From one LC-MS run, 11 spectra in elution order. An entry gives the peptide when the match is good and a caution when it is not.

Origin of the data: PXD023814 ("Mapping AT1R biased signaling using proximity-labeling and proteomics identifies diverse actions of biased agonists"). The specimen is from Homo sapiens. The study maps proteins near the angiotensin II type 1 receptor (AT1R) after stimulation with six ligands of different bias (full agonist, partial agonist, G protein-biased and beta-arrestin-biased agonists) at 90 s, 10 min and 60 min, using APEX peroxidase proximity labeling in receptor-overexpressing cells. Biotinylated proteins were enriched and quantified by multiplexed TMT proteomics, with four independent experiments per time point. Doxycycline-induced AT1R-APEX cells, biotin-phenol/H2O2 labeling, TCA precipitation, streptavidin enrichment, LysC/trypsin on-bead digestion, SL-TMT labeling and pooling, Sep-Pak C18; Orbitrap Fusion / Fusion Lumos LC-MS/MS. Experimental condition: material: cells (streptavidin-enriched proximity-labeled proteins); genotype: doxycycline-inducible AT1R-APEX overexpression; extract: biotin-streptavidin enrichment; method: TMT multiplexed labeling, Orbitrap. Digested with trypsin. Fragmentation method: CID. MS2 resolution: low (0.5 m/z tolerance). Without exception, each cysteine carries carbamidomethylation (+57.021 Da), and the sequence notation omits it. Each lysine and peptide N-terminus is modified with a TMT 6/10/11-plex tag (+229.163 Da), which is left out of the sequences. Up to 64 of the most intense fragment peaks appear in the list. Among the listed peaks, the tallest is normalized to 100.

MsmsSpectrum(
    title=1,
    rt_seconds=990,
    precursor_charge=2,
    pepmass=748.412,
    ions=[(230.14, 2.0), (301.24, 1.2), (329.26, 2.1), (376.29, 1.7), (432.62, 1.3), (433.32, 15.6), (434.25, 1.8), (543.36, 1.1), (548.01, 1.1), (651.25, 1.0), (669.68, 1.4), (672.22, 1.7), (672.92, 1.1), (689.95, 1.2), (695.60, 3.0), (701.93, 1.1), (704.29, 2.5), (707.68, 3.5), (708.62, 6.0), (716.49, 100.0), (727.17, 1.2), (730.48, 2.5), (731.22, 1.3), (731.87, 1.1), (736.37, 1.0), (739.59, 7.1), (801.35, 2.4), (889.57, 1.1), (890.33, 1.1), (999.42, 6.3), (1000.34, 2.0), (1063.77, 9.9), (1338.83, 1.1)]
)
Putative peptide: no peptide assigned

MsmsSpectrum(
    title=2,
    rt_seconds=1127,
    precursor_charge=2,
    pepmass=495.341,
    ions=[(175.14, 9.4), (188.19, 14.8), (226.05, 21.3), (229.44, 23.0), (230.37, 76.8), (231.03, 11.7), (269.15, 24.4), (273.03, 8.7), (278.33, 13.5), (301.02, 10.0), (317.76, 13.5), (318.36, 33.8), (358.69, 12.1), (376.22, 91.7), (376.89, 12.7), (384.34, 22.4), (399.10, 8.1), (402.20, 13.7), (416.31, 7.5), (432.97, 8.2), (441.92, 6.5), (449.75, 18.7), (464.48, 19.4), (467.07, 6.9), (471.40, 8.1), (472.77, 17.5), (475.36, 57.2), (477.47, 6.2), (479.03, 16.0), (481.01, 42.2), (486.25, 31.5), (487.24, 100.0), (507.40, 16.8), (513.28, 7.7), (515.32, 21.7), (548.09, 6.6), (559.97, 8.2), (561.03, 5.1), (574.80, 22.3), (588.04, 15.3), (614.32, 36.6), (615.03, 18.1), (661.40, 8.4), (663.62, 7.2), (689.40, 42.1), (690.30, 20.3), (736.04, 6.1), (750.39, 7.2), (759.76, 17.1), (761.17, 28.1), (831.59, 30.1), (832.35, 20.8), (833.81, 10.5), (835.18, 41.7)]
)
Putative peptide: no peptide assigned

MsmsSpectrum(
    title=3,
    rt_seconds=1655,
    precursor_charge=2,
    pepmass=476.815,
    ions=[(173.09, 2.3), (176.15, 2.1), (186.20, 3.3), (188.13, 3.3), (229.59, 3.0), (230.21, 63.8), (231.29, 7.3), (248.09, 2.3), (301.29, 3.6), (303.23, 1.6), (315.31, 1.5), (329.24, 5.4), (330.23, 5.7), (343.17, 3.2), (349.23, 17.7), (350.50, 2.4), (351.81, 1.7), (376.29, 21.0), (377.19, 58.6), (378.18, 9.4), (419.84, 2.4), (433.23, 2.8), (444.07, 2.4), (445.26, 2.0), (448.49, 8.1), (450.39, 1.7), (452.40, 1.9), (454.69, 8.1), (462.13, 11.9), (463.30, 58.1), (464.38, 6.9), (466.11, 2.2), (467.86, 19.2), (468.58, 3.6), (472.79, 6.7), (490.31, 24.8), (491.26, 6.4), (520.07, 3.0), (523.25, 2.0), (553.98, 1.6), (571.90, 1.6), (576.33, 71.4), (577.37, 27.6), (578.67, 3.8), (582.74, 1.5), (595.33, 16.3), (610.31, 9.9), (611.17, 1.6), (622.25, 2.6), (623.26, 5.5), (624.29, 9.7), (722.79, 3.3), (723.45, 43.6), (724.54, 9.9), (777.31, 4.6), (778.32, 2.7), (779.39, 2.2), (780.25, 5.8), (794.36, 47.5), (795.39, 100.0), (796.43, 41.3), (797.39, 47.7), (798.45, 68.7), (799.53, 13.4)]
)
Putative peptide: not identified

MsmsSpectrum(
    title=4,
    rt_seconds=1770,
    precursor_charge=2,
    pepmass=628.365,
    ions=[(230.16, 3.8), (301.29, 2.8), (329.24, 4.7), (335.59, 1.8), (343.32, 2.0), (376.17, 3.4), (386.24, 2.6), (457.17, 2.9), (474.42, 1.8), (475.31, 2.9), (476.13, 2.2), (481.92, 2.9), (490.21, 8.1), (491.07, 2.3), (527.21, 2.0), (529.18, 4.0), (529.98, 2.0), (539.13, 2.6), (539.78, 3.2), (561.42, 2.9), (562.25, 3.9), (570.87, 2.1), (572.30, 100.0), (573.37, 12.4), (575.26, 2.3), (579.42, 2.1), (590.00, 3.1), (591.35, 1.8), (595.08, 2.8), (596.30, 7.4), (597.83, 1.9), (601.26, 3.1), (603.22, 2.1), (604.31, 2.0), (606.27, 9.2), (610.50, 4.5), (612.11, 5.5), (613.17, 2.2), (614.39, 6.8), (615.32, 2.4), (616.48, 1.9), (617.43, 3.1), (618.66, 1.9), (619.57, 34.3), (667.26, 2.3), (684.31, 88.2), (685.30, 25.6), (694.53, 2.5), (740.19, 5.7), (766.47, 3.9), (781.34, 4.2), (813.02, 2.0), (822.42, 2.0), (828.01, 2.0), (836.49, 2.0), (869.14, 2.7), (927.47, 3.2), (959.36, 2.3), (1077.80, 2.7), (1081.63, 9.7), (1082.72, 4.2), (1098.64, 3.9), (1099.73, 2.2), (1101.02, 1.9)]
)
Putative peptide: VGADPALLDR (confidence 60%)
Fragment ions: y(6) at 684.31, y(9) at 927.47, b(1) at 329.24, b(2) at 386.24, b(4) at 572.30, b(9) at 1081.63, y(7)-H2O at 781.34, a(1) at 301.29, p-H2O^2 at 619.57, b(4) 13C at 573.37, y(6) 13C at 685.30, b(9) 13C at 1082.72

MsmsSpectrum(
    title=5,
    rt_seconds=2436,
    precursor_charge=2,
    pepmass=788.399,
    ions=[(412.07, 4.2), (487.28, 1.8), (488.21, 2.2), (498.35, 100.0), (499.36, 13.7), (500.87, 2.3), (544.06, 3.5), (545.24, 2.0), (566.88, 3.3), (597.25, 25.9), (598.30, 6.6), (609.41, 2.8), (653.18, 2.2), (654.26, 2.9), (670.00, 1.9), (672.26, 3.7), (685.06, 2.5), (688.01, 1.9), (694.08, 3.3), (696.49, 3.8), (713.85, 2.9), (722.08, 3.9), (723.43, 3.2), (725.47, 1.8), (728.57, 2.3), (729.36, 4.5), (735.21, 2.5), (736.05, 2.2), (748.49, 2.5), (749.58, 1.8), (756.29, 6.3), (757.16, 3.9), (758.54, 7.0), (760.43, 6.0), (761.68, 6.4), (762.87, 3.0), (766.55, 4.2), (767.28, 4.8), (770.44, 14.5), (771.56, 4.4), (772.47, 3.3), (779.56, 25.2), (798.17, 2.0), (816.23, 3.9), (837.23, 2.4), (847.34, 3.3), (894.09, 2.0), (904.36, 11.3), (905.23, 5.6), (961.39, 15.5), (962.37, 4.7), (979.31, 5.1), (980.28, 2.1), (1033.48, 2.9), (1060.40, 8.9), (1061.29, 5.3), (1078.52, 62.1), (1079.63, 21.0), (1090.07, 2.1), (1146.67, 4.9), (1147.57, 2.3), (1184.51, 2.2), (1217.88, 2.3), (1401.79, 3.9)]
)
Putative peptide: not identified

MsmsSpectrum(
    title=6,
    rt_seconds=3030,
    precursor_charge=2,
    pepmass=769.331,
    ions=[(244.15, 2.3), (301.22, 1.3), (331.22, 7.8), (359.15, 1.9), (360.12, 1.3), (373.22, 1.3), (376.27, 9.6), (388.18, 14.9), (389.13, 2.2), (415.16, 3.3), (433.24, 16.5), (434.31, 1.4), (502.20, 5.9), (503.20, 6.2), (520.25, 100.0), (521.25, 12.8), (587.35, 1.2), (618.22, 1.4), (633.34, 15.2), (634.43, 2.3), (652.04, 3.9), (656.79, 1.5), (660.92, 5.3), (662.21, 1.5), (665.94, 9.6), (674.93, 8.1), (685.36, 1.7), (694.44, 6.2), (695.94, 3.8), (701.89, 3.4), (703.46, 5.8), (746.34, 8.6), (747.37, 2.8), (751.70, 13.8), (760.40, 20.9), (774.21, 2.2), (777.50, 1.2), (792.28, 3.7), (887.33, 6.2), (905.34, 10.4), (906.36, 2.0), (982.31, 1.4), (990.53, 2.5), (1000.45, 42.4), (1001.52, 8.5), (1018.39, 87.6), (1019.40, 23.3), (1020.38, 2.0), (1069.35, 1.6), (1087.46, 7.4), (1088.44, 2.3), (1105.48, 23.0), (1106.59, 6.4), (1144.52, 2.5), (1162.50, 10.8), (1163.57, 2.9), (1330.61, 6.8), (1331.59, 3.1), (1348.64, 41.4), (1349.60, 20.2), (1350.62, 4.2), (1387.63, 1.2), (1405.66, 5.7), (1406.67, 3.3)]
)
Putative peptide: unknown

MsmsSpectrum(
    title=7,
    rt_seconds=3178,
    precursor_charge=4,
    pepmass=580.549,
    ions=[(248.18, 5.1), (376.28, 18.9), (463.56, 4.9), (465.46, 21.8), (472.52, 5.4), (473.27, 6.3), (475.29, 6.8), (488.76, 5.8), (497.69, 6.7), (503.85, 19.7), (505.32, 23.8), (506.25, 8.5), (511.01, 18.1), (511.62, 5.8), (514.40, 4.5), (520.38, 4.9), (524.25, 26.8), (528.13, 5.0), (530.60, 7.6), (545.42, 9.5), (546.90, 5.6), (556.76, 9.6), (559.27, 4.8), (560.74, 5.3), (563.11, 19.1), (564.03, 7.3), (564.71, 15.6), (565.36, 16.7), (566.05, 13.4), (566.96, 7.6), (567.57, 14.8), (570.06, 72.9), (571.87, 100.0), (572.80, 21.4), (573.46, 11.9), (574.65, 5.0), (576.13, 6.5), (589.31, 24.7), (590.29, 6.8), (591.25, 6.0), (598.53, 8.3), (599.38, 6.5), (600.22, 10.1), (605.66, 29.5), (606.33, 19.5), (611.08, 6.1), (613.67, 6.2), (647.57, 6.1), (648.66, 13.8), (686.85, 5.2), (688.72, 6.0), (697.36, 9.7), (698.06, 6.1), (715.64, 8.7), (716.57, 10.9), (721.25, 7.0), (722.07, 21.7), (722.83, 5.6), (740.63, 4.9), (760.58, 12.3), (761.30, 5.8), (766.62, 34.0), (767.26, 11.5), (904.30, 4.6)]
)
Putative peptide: unknown

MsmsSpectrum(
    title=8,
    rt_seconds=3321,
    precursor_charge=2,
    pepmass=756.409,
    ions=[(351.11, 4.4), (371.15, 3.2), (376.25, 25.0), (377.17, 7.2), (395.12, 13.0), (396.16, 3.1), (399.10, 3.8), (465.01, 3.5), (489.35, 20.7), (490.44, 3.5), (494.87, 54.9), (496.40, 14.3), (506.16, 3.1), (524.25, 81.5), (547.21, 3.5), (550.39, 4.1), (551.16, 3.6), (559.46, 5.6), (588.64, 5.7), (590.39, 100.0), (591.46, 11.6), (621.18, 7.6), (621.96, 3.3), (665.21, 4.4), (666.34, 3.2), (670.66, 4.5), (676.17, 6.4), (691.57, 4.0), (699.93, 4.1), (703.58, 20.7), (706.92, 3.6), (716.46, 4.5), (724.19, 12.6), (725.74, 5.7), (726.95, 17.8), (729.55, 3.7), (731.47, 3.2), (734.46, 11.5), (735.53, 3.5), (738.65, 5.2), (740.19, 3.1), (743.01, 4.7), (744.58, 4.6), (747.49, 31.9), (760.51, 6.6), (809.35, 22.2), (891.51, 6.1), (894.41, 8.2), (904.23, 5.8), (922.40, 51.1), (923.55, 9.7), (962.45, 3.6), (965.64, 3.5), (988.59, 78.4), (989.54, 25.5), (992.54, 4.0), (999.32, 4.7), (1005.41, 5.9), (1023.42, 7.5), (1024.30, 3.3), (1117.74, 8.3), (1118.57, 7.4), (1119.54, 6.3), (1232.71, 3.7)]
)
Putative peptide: none found

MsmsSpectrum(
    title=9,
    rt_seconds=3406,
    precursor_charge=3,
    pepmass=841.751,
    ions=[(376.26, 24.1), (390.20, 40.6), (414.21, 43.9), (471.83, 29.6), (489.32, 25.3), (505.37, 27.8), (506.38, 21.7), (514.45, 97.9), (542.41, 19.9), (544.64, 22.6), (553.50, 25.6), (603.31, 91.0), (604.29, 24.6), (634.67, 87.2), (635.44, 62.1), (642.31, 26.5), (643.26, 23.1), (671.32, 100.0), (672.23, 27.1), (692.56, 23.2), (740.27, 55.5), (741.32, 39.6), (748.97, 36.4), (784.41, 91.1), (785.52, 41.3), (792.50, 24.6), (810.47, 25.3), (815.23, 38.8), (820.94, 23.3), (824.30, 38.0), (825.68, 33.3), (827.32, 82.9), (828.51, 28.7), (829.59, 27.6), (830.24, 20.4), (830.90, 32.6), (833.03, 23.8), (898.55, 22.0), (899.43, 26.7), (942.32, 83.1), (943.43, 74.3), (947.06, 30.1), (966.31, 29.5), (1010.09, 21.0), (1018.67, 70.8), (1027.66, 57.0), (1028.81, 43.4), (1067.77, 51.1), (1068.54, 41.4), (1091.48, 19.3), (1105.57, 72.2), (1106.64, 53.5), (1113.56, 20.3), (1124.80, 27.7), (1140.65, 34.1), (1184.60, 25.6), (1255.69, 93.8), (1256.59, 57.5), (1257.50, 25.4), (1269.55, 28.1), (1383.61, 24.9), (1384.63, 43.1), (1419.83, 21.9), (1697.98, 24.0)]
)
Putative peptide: unknown

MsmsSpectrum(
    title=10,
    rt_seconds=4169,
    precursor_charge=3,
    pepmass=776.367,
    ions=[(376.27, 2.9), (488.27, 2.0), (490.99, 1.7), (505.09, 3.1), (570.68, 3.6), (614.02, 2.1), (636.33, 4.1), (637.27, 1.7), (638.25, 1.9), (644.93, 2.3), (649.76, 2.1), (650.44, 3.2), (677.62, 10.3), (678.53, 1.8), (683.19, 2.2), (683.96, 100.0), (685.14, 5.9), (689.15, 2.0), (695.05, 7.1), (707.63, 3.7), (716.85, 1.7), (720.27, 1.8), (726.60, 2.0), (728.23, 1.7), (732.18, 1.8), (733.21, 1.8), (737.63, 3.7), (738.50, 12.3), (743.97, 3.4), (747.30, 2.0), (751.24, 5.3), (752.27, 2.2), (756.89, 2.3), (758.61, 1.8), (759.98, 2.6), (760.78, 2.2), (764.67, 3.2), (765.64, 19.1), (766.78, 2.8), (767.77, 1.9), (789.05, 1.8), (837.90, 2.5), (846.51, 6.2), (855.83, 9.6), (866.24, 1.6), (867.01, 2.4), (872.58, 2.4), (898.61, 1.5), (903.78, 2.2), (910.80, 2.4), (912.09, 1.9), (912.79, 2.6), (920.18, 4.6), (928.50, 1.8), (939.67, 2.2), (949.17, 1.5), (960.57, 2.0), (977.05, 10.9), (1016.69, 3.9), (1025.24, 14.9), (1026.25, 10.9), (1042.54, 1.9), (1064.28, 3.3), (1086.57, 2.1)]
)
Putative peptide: unknown

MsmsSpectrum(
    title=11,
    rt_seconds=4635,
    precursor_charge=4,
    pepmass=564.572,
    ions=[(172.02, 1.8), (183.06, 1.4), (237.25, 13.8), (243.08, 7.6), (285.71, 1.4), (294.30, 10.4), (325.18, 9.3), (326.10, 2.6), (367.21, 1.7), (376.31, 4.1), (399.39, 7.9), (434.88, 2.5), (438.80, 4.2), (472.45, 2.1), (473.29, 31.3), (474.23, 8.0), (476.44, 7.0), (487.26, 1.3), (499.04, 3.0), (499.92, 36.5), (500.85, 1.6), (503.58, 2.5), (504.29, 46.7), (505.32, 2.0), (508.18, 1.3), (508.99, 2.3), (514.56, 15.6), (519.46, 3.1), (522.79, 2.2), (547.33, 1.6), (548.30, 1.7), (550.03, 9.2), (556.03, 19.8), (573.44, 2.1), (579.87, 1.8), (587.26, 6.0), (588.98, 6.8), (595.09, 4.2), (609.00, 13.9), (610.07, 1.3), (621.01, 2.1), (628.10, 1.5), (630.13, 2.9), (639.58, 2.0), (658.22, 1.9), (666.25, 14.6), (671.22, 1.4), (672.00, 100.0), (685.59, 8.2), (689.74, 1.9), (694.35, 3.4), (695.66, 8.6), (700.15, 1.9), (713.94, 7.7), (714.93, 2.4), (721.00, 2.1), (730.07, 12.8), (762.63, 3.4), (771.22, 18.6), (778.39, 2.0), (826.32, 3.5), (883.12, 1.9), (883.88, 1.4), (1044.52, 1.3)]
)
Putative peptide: no reliable match